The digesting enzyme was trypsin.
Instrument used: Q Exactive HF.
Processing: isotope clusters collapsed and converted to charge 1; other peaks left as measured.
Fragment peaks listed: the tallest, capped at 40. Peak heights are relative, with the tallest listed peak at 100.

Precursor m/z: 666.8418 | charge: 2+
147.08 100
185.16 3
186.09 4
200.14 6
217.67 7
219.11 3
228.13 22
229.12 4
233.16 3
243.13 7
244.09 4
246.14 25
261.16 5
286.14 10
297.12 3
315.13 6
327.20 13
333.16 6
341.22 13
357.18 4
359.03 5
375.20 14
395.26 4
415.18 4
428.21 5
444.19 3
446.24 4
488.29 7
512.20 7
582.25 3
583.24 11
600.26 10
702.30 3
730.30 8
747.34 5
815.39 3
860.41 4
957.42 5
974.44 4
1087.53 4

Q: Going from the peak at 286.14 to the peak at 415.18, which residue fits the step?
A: The spacing comes out at 129.04. That corresponds to glutamate (E), residue mass 129.04.

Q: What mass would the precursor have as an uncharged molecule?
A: 1331.669 Da, from (m/z − 1.00728) × 2.

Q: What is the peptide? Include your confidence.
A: GDLENAFLNLVQ (confidence 99%)

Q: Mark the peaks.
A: {"y1": 147.08, "y2": 246.14, "b3": 286.14, "b4": 415.18, "b6": 600.26, "b7": 747.34, "b8": 860.41, "b9": 974.44, "b10": 1087.53, "y2-H2O": 228.13, "y2-NH3": 229.12, "y3-H2O": 341.22, "b5-NH3": 512.20, "b6-H2O": 582.25, "b6-NH3": 583.24, "b7-NH3": 730.30, "b9-NH3": 957.42, "int NA": 186.09, "int AF": 219.11, "int FL-CO": 233.16, "int LE": 243.13, "int EN": 244.09, "int FL": 261.16, "int ENA-H2O": 297.12, "int ENA": 315.13, "int NLV": 327.20, "int NAF": 333.16, "int LEN": 357.18, "int FLN": 375.20, "int LENA": 428.21, "int NAFL": 446.24, "int FLNL": 488.29}

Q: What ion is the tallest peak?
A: m/z 147.08 = y1; the last residue (Q), charge 1+.

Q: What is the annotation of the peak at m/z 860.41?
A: Identity of m/z 860.41: b8 - the first 8 residues (GDLENAFL), charge 1+.